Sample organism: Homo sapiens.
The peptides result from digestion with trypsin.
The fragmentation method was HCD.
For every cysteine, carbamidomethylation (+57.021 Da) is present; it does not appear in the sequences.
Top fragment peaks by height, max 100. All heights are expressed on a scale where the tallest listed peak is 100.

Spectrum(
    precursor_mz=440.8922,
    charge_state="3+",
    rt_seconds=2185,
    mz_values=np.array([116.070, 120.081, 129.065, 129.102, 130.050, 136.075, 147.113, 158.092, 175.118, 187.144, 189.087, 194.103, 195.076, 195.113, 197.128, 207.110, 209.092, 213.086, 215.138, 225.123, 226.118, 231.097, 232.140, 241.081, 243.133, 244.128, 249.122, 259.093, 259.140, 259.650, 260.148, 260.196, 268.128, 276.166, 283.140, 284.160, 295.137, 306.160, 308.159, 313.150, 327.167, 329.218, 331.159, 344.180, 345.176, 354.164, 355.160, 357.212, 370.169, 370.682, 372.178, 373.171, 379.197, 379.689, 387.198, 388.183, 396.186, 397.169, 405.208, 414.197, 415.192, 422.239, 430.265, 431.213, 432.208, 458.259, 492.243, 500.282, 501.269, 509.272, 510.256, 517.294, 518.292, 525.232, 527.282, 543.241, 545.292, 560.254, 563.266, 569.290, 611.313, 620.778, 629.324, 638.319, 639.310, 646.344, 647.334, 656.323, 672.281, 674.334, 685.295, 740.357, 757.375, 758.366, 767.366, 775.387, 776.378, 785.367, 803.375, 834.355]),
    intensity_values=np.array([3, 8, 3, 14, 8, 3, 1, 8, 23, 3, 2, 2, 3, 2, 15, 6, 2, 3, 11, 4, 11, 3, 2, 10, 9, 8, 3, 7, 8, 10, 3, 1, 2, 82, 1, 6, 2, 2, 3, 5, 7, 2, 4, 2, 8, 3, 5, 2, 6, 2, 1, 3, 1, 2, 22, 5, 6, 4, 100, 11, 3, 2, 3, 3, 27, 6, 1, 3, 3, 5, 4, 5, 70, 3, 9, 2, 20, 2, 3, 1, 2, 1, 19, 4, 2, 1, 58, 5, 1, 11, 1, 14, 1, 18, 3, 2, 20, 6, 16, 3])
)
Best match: DKSTLQ(deam)EIETR - 0.99
Modifications: deamidation on Q6; Elemental formula: C54H93N15O23; Monoisotopic mass: 1319.6569 Da; Share of listed intensity explained: 77%; Bonds covered: 9 of 10; Protein: Ephexin-1 (NGEF, Q8N5V2); Residues: 184-194; Organism: Homo sapiens; Observed mass: 1319.655 Da; Residues the ladder does not order: D1-K2
Explained peaks: 158.092 = y1-NH3+, 175.118 = y1+, 187.144 = internal TL-CO, 189.087 = internal ST, 194.103 = y3-H2O++, 197.128 = internal TL-H2O, 213.086 = internal ET-H2O, 215.138 = internal TL, 226.118 = b2-H2O+, 231.097 = internal ET, 241.081 = internal Q(deam)E-H2O, 243.133 = internal LQ(deam), 244.128 = b2+, 259.093 = internal Q(deam)E, 259.140 = y2-NH3+, 259.650 = y4++, 276.166 = y2+, 313.150 = b3-H2O+, 331.159 = b3+, 344.180 = internal TLQ(deam), 354.164 = internal LQ(deam)E-H2O, 372.178 = internal LQ(deam)E, 379.689 = y6-H2O++, 387.198 = y3-H2O+, 388.183 = y3-NH3+, 405.208 = y3+, 414.197 = b4-H2O+, 430.265 = internal KSTL, 431.213 = internal STLQ(deam), 432.208 = b4+, 500.282 = y4-H2O+, 501.269 = y4-NH3+, 517.294 = a5+, 518.292 = y4+, 527.282 = b5-H2O+, 545.292 = b5+, 629.324 = y5-H2O+, 647.334 = y5+, 656.323 = b6-H2O+, 674.334 = b6+, 758.366 = y6-H2O+, 776.378 = y6+, 785.367 = b7-H2O+, 803.375 = b7+